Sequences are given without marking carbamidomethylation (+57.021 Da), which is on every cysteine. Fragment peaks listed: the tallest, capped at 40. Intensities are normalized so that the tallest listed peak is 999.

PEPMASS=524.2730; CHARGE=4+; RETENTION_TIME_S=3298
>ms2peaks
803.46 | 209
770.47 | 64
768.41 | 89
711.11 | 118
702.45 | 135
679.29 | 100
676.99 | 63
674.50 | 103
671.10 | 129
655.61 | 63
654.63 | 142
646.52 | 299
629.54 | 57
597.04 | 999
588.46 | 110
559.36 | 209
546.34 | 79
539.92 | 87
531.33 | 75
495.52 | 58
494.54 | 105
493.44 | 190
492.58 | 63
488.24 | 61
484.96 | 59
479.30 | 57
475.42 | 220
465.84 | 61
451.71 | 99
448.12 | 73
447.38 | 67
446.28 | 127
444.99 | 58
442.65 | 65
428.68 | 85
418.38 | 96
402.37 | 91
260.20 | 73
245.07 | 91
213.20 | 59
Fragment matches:
539.92	y9²⁺
597.04	y10²⁺ +N
646.52	y11²⁺ +V
711.11	y12²⁺ +E
768.41	y13²⁺ +D
446.28	b4
559.36	b5 +I
674.50	b6 +D
803.46	b7 +E
402.37	b7²⁺
451.71	b8²⁺ +V
418.38	y7²⁺ or a4
Best match: M[Oxidation]KGLIDEVNQDFTGRINK (0.99)
Modifications: oxidation on M1; Chemical formula: C89H148N26O30S; Intensity explained: 51%; Backbone bonds with an ion: 6 of 17; Measured neutral mass: 2093.063 Da; Order taken from the database: M1-L4, Q10-K18

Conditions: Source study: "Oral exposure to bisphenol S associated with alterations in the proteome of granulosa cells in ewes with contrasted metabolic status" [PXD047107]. Derived from Ovis aries. Proteolytic enzyme: trypsin. MS used: LTQ Orbitrap Velos. MS2 resolution: low (0.5 m/z tolerance).